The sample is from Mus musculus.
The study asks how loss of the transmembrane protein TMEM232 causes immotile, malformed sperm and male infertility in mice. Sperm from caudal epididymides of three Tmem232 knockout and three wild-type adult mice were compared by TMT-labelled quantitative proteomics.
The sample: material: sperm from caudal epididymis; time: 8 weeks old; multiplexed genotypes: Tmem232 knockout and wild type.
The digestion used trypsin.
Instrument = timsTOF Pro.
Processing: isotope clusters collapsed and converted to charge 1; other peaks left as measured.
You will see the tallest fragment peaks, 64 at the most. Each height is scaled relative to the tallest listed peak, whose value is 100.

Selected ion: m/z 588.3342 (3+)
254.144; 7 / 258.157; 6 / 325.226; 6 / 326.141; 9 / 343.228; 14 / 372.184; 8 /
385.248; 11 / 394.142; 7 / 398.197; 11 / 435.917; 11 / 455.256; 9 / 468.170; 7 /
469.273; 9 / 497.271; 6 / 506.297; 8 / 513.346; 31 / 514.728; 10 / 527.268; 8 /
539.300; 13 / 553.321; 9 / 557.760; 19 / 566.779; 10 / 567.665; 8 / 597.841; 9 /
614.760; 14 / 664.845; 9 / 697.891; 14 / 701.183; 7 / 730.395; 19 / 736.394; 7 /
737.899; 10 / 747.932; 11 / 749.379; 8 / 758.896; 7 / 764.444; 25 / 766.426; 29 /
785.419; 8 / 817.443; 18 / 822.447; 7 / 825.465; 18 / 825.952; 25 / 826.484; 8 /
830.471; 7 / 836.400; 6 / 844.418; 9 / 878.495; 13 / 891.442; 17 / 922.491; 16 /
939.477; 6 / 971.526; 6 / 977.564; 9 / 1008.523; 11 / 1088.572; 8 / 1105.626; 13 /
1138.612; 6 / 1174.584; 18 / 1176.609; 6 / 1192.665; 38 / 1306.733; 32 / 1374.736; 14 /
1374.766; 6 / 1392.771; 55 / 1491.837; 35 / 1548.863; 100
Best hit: LTGVSISQVNHNKPLR
How sure: 99%
Alternative assignments: none
Mods: none
Molecular formula: C76H131N25O23
Error: -2.4 ppm
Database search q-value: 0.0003
Protein: Flotillin-1 (Flot1, O08917)
Species: Mus musculus
Observed mass: 1761.981 Da
Interpreted peaks: y(4) = 513.346, y(6) = 764.444, y(7) = 878.495, y(8) = 977.564, y(9) = 1105.626, y(9)++ = 553.321, y(10) = 1192.665, y(12) = 1392.771, y(13) = 1491.837, y(14) = 1548.863, y(15)++ = 825.465, y(12)-H2O = 1374.766, y(13)-NH3++ = 737.899, y(14)-NH3++ = 766.426